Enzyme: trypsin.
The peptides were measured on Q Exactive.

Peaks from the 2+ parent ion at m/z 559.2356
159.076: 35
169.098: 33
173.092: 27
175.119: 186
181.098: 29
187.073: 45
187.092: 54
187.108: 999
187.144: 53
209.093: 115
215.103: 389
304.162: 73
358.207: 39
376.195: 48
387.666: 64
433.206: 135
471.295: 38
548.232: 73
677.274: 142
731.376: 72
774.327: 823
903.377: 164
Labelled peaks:
ion	m/z
y1	175.119
a2	187.108
b2	215.103
y2	304.162
y6 2+	387.666
y3	433.206
y4	548.232
y5	677.274
y6	774.327
y7	903.377
What it could be:
  DVEPEDEER | secure
Formula: C44H68N12O22; Calculated monoisotopic mass: 1116.4571 Da; Precursor error: -0.4 ppm; Cleavages seen: 7 of 8; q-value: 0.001; Residues whose order the peaks leave open: D1-V2